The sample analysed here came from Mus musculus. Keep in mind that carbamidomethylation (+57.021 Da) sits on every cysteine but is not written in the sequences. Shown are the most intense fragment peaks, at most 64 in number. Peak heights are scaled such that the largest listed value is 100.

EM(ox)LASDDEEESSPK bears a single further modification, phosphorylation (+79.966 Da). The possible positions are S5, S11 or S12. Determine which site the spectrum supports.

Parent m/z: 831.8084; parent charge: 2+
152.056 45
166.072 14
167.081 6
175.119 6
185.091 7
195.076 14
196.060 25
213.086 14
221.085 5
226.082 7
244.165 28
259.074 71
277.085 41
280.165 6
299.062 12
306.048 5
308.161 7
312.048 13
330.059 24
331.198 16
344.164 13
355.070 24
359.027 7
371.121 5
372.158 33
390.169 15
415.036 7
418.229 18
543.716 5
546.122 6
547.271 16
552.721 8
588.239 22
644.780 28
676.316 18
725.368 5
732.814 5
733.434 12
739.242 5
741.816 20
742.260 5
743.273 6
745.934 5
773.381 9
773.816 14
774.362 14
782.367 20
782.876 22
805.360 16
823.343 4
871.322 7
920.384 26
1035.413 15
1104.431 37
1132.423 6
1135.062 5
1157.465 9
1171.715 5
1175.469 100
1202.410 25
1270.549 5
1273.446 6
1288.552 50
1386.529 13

With the modification on S5 there is a fit to y4 at 418.229, y6 at 676.316 and y8 at 920.384; with it on S11 there is not. Ion(s) y4 at 418.229, y6 at 676.316 and y8 at 920.384: match for S5, no match for S12. The site of modification is S5; the peptide is EM(ox)LAS(ph)DDEEESSPK.

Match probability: 99%
What each peak is: SP-H2O internal = 167.081, SP internal = 185.091, b2-CH4SO = 213.086, y2 = 244.165, b2-H2O = 259.074, b2 = 277.085, y3 = 331.198, b3-H2O = 372.158, b3 = 390.169, y4 = 418.229, y5 = 547.271, y10-H3PO4++ = 552.721, y11-H3PO4++ = 588.239, y12-H3PO4++ = 644.780, y6 = 676.316, y7 = 805.360, y8 = 920.384, y9 = 1035.413, y10-H3PO4 = 1104.431, y11-H3PO4 = 1175.469, y10 = 1202.410, y11 = 1273.446, y12-H3PO4 = 1288.552, y12 = 1386.529